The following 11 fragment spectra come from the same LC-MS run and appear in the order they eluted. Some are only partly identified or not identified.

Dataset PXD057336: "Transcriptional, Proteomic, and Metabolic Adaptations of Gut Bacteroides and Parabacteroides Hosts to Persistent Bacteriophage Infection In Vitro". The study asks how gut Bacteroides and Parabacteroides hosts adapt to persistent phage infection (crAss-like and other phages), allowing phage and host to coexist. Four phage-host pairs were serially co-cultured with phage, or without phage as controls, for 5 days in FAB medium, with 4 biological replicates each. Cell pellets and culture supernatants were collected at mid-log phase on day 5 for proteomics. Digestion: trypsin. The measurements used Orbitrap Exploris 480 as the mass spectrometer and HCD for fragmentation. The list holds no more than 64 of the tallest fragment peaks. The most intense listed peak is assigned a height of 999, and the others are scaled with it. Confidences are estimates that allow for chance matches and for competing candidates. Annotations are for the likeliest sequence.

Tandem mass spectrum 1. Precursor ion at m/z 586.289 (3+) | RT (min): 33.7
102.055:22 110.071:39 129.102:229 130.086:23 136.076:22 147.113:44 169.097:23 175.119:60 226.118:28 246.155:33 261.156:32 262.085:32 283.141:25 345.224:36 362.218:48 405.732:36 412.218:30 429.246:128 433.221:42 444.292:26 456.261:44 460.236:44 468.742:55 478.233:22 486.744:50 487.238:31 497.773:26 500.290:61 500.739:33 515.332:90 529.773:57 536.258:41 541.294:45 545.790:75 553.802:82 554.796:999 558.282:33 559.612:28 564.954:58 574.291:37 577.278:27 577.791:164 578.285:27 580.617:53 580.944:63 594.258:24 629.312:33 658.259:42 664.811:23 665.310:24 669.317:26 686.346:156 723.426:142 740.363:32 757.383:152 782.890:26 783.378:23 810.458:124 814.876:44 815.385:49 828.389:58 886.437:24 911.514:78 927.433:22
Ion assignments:
| m/z | ion |
|---|---|
| 147.113 | y1 +K |
| 261.156 | y2 +N |
| 429.246 | y4 +PA |
| 686.346 | y7 +GEA |
| 757.383 | y8 +A |
| 814.876 | y16 2+ |
| 500.739 | b9 2+ |
| 536.258 | b10 2+ +A |
| 664.811 | b13 2+ +GEA |
| 129.102 | y1-H2O |
| 130.086 | y1-NH3 |
| 412.218 | y4-NH3 |
| 669.317 | y7-NH3 |
| 740.363 | y8-NH3 |
| 564.954 | prec-CH4SO 3+ |
| 580.617 | prec-NH3 3+ |
| 283.141 | PAN internal |
| 102.055 | E immonium |
| 665.310 | b13 2+ iso1 |
| 815.385 | y16 2+ iso1 |
Likeliest peptide: KAEKVD(-18.01)M(+15.99)EAAGEAPANK
Confidence: 0.20
Other possibilities: KAE(-18.01)KVDM(+15.99)EAAGEAPANK, probability 0.10; KAEKVDM(+15.99)E(-18.01)AAGEAPANK, probability 0.05
These differ only in where the modification sits.

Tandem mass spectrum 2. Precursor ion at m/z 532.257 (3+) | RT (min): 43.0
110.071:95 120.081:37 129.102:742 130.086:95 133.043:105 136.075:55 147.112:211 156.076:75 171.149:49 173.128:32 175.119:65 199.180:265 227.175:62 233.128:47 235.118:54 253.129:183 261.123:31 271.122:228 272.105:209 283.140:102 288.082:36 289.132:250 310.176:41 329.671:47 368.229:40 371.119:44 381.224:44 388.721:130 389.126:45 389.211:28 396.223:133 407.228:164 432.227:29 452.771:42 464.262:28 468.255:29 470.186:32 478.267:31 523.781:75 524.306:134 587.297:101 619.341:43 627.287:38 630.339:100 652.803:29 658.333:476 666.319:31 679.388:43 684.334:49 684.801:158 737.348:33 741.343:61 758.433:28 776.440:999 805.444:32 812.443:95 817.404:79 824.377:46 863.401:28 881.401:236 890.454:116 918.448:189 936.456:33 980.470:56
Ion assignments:
| m/z | ion |
|---|---|
| 147.112 | y1 +K |
| 737.348 | y6 |
| 824.377 | y7 +S |
| 881.401 | y8 +G |
| 980.470 | y9 +V |
| 627.287 | y12 2+ +GDT |
| 684.801 | y13 2+ +N(+0.98) |
| 741.343 | y14 2+ +L |
| 227.175 | b2 +LL |
| 129.102 | y1-H2O |
| 130.086 | y1-NH3 |
| 817.404 | y8-CH4SO |
| 652.803 | y13-CH4SO 2+ |
| 199.180 | a2 |
Likeliest peptide: LLN(+0.98)GDTVGSAEDM(+15.99)KK
Confidence: 0.98

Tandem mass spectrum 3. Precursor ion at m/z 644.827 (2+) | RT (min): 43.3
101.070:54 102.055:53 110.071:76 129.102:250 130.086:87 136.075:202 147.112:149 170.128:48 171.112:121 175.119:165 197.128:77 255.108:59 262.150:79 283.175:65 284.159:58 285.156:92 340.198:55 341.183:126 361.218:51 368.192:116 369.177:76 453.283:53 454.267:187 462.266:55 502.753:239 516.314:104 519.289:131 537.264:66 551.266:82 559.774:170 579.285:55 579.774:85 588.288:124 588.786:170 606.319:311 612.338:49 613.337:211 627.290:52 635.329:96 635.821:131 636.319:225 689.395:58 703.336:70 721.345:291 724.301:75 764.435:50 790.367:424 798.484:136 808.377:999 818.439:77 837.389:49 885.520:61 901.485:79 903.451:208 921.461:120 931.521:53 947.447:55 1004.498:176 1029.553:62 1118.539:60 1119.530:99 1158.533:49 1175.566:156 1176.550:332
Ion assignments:
| m/z | ion |
|---|---|
| 175.119 | y1 +R |
| 262.150 | y2 +S |
| 361.218 | y3 +V |
| 462.266 | y4 +T |
| 519.289 | y5 +G |
| 606.319 | y6 +S |
| 721.345 | y7 +D |
| 790.367 | y8 +S(-18.01) |
| 903.451 | y9 +L |
| 1004.498 | y10 +T |
| 502.753 | y10 2+ |
| 1118.539 | y11 +N |
| 559.774 | y11 2+ |
| 1175.566 | y12 +G |
| 588.288 | y12 2+ |
| 171.112 | b2 +IG |
| 285.156 | b3 +N |
| 703.336 | y7-H2O |
| 551.266 | y11-NH3 2+ |
| 1158.533 | y12-NH3 |
| 579.285 | y12-H2O 2+ |
| 579.774 | y12-NH3 2+ |
| 368.192 | b4-H2O |
| 369.177 | b4-NH3 |
| 635.821 | prec-H2O 2+ |
| 636.319 | prec-NH3 2+ |
| 284.159 | TLS(-18.01) internal |
| 588.786 | y12 2+ iso1 |
Likeliest peptide: IGNTLS(-18.01)DSGTVSR
Confidence: 0.50
Other possibilities: IGNTLSD(-18.01)SGTVSR, probability 0.20; IGNT(-18.01)LSDSGTVSR, probability 0.15
These differ only in where the modification sits.

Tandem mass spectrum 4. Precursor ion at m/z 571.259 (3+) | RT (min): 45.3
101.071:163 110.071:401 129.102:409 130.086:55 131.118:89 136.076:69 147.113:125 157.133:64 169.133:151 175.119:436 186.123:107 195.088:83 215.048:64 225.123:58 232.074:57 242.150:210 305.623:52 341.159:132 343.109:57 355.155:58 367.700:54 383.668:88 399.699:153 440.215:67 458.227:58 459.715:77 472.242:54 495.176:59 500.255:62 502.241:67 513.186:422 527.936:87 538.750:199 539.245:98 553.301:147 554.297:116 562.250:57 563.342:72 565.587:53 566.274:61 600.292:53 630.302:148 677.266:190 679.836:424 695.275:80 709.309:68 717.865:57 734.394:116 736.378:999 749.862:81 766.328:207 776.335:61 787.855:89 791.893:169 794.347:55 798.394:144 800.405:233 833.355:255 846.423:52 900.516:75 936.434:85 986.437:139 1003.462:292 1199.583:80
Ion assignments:
| m/z | ion |
|---|---|
| 175.119 | y1 +R |
| 677.266 | y6 |
| 776.335 | y7 +V |
| 833.355 | y8 +G |
| 1003.462 | y10 +GL |
| 1199.583 | y12 +PV |
| 600.292 | y12 2+ |
| 787.855 | y16 2+ |
| 195.088 | b2 +HG |
| 513.186 | b5 +ASC(+57.02) |
| 305.623 | b6 2+ +P |
| 709.309 | b7 +V |
| 355.155 | b7 2+ |
| 766.328 | b8 +G |
| 383.668 | b8 2+ |
| 440.215 | b9 2+ +L |
| 936.434 | b10 +G |
| 986.437 | y10-NH3 |
| 495.176 | b5-H2O |
| 459.715 | b10-H2O 2+ |
| 565.587 | prec-NH3 3+ |
| 110.071 | H immonium |
Likeliest peptide: HGASC(+57.02)PVGLGVSC(+57.02)SAD(-18.01)R
Confidence: 0.35
Other possibilities: HGASC(+57.02)PVGLGVS(-18.01)C(+57.02)SADR, probability 0.25; HGASC(+57.02)PVGLGVSC(+57.02)S(-18.01)ADR, probability 0.25
These differ only in where the modification sits.

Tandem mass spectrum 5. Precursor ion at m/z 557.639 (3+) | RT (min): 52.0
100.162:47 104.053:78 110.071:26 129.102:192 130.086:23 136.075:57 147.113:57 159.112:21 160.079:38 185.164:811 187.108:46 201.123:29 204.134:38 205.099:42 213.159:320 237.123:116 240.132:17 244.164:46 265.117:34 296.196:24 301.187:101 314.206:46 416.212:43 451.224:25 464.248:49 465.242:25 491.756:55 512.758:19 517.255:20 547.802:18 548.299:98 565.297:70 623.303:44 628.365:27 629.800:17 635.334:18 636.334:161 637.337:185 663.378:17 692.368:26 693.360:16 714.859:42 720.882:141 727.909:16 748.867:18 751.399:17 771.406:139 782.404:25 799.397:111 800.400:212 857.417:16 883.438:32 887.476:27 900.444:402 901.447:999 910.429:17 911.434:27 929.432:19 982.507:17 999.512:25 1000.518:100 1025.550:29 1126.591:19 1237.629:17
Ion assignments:
| m/z | ion |
|---|---|
| 147.113 | y1 +K |
| 623.303 | y5 |
| 751.399 | y6 +K |
| 629.800 | y11 2+ |
| 714.859 | y13 2+ +GI |
| 771.406 | y14 2+ +I |
| 129.102 | y1-H2O |
| 130.086 | y1-NH3 |
| 104.053 | M immonium |
| 136.075 | Y immonium |
Likeliest peptide: KIGIGMGYVKPEYSK isolated at M+1
Confidence: 0.80

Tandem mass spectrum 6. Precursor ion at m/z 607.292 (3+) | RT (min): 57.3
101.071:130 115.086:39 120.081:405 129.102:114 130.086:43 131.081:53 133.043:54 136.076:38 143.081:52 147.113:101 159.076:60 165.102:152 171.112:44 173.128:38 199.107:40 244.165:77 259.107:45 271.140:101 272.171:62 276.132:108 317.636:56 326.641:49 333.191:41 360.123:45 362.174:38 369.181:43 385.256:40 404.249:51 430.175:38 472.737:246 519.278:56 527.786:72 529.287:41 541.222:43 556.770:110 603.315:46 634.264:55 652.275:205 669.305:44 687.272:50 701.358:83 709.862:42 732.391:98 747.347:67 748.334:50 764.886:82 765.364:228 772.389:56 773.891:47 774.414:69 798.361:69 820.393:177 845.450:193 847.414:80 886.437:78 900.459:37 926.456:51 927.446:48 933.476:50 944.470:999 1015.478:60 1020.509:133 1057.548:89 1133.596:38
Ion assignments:
| m/z | ion |
|---|---|
| 147.113 | y1 +K |
| 820.393 | y8 |
| 933.476 | y9 +I |
| 1020.509 | y10 +S |
| 1133.596 | y11 +I |
| 159.076 | b2 +TG |
| 687.272 | b7 |
| 129.102 | y1-H2O |
| 130.086 | y1-NH3 |
| 131.081 | a2 |
| 133.043 | C(cam) immonium |
| 136.076 | Y immonium |
Likeliest peptide: TGC(+57.02)D(-18.01)SLAISIGTSHGAYK
Confidence: 0.20
Other possibilities: TGC(+57.02)DS(-18.01)LAISIGTSHGAYK, probability 0.15
These differ only in where the modification sits.

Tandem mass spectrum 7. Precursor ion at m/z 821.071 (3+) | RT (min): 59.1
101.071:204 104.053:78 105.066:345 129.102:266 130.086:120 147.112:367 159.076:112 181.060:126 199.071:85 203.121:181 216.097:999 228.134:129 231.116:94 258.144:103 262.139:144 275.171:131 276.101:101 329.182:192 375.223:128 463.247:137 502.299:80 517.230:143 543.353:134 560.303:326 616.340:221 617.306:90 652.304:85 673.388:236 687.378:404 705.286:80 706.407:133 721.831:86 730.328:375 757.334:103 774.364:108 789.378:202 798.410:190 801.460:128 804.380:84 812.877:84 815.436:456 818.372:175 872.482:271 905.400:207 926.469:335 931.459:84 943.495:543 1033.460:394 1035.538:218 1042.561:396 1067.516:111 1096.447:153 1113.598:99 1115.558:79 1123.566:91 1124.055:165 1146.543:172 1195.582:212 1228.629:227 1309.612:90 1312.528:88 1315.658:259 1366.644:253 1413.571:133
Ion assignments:
| m/z | ion |
|---|---|
| 147.112 | y1 +K |
| 275.171 | y2 +Q |
| 502.299 | y4 +NL |
| 616.340 | y5 +N |
| 687.378 | y6 +A |
| 815.436 | y7 +Q |
| 943.495 | y8 +Q |
| 1042.561 | y9 +V |
| 1113.598 | y10 +A |
| 1228.629 | y11 +N(+0.98) |
| 1315.658 | y12 +S |
| 1123.566 | y20 2+ |
| 216.097 | b2 +SQ |
| 329.182 | b3 +L |
| 774.364 | b7 |
| 905.400 | b8 +M |
| 1033.460 | b9 +Q |
| 517.230 | b9 2+ |
| 1146.543 | b10 +L |
| 129.102 | y1-H2O |
| 130.086 | y1-NH3 |
| 258.144 | y2-NH3 |
| 798.410 | y7-NH3 |
| 926.469 | y8-NH3 |
| 199.071 | b2-NH3 |
| 757.334 | b7-NH3 |
| 228.134 | VQ internal |
| 101.071 | Q immonium |
| 104.053 | M immonium |
Likeliest peptide: SQLSDKDMQLSN(+0.98)AVQQANNLQK
Confidence: 0.99

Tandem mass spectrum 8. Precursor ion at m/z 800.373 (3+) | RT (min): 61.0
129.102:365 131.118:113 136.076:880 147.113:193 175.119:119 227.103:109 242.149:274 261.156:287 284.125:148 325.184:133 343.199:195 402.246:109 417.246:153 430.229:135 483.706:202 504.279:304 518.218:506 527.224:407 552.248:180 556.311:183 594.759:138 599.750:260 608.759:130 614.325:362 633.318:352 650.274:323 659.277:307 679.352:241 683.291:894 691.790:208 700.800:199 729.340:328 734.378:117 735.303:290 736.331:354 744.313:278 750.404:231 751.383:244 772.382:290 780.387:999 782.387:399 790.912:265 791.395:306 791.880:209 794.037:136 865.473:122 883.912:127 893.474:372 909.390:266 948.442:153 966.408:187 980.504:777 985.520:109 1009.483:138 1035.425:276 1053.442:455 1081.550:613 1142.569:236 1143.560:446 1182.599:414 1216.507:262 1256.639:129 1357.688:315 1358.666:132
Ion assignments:
| m/z | ion |
|---|---|
| 147.113 | y1 +K |
| 261.156 | y2 +N |
| 417.246 | y4 +GV |
| 504.279 | y5 +S |
| 633.318 | y6 +E |
| 780.387 | y7 +F |
| 893.474 | y8 +L |
| 980.504 | y9 +S |
| 1081.550 | y10 +T |
| 1182.599 | y11 +T |
| 552.248 | b4 |
| 683.291 | b5 +M |
| 909.390 | b7 +PE |
| 966.408 | b8 +G |
| 483.706 | b8 2+ |
| 1053.442 | b9 +S |
| 527.224 | b9 2+ |
| 1216.507 | b10 +Y |
| 608.759 | b10 2+ |
| 659.277 | b11 2+ +T |
| 129.102 | y1-H2O |
| 343.199 | y3-NH3 |
| 1035.425 | b9-H2O |
| 518.218 | b9-H2O 2+ |
| 599.750 | b10-H2O 2+ |
| 650.274 | b11-H2O 2+ |
| 700.800 | b12-H2O 2+ |
| 744.313 | b13-H2O 2+ |
| 794.037 | prec-H2O 3+ |
| 227.103 | PE internal |
| 284.125 | PEG internal |
| 136.076 | Y immonium |
Likeliest peptide: RHEEMPEGSYTTSLFESGVNK isolated at M+1
Confidence: 0.99

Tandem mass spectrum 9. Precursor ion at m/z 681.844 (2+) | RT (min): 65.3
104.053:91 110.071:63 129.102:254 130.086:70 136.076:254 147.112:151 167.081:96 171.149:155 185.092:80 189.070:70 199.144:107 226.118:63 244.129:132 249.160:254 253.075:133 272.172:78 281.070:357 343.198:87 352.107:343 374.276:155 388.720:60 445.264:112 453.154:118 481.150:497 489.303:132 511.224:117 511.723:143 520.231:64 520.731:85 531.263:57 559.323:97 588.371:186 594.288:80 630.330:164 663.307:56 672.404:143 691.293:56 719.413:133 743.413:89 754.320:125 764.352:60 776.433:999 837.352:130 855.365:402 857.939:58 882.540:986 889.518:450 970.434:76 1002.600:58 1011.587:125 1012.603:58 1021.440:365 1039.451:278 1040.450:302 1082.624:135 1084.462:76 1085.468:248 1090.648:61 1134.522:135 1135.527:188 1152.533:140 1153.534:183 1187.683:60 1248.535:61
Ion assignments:
| m/z | ion |
|---|---|
| 272.172 | y2 +PR |
| 559.323 | y5 +TSV |
| 672.404 | y6 +L |
| 882.540 | y8 +PI |
| 1011.587 | y9 +E |
| 1082.624 | y10 +A |
| 281.070 | b2 +C(+39.99)H |
| 352.107 | b3 +A |
| 481.150 | b4 +E |
| 691.293 | b6 +PI |
| 253.075 | a2 |
| 453.154 | a4 |
| 110.071 | H immonium |
Likeliest peptide: C(+39.99)HAEPILTSVPR
Confidence: 0.70

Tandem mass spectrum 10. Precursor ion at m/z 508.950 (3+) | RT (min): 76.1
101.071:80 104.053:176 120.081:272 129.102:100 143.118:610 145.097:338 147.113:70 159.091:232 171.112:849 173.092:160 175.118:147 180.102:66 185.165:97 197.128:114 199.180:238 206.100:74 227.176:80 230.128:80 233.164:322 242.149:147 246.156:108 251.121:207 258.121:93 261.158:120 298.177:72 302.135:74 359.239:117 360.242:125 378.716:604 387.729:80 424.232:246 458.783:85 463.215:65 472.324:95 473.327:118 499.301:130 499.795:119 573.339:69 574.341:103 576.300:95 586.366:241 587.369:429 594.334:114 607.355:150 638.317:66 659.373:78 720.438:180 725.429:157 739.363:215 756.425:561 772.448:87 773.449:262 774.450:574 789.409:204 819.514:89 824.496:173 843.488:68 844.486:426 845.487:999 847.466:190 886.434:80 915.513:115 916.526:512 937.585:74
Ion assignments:
| m/z | ion |
|---|---|
| 175.118 | y1 +R |
| 725.429 | y7 |
| 824.496 | y8 +V |
| 937.585 | y9 +I |
| 173.092 | b2 +TA |
| 594.334 | y6-H2O |
| 145.097 | a2 |
Likeliest peptide: TANSDVIVIT(-18.01)SGIPR
Confidence: 0.25
Other possibilities: TANSDVIVITS(-18.01)GIPR, probability 0.15
These differ only in where the modification sits.

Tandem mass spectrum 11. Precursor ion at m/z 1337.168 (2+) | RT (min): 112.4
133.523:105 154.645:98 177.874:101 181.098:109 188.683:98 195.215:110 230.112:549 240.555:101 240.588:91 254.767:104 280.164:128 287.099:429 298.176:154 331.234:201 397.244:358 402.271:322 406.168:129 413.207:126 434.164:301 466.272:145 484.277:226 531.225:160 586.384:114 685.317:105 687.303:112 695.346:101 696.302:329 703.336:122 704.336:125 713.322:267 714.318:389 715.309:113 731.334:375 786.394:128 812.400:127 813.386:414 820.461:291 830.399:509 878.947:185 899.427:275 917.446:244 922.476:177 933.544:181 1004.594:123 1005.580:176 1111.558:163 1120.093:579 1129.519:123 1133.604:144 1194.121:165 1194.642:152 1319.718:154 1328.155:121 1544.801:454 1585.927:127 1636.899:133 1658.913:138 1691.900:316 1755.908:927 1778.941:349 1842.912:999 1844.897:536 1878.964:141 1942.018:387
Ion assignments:
| m/z | ion |
|---|---|
| 331.234 | y3 +LAK |
| 402.271 | y4 +A |
| 586.384 | y6 +AI |
| 820.461 | y8 +SM(+15.99) |
| 933.544 | y9 +L |
| 1004.594 | y10 +A |
| 1133.604 | y11 +E |
| 1544.801 | y15 |
| 1755.908 | y17 +PN |
| 1842.912 | y18 +S |
| 1942.018 | y19 +V |
| 1120.093 | y22 2+ +PTV |
| 287.099 | b3 +DGN |
| 434.164 | b4 +F |
| 531.225 | b5 +P |
| 731.334 | b7 +TV |
| 830.399 | b8 +V |
| 917.446 | b9 +S |
| 1691.900 | y17-CH4SO |
| 1111.558 | y22-NH3 2+ |
| 713.322 | b7-H2O |
| 714.318 | b7-NH3 |
| 812.400 | b8-H2O |
| 813.386 | b8-NH3 |
| 899.427 | b9-H2O |
| 1328.155 | prec-NH3 2+ |
| 280.164 | PTV-H2O internal |
| 298.176 | PTV internal |
| 397.244 | PTVV internal |
| 484.277 | PTVVS internal |
Likeliest peptide: DGNFPTVVSPNPENAEALSM(+15.99)AIALAK isolated at M+1
Confidence: 0.99